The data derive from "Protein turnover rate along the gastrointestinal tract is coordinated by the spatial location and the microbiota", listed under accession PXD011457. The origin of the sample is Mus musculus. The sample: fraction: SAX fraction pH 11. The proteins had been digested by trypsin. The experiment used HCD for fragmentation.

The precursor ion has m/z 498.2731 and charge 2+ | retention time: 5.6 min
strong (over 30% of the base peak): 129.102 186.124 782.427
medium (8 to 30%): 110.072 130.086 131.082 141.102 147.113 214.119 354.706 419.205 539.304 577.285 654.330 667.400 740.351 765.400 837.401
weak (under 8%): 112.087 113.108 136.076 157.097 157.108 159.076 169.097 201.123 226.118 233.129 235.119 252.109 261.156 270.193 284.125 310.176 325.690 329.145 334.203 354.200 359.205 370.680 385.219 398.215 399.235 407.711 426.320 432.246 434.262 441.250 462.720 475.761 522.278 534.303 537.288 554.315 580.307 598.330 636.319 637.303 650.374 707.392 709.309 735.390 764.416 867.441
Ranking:
  (+57.02)-GVDIRHNK 85%
Formula: C41H70N16O13
Mass error: +0.8 ppm
Intensity explained: 61%
Bonds covered: 7 of 7
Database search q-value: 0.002
Protein: Large ribosomal subunit protein eL18 (Rpl18, P35980)
Protein positions: 2-9
Organism: Mus musculus
Residues the ladder does not order: none
Interpreted peaks: 110.07 imm H | 112.09 imm R-17 | 129.10 y1-18 | 130.09 y1-17 | 147.11 y1 | 186.12 a2 | 214.12 b2 | 252.11 internal HN | 261.16 y2 | 270.19 internal IR | 325.69 y5-17(2+) | 329.15 b3 | 334.20 y5(2+) | 385.22 internal DIR | 398.22 y3 | 432.25 y7-18(2+) | 441.25 y7(2+) | 522.28 internal DIRH | 537.29 y4-17 | 554.32 y4 | 598.33 b5 | 650.37 y5-17 | 667.40 y5 | 707.39 a6 | 735.39 b6 | 764.42 y6-18 | 765.40 y6-17 | 782.43 y6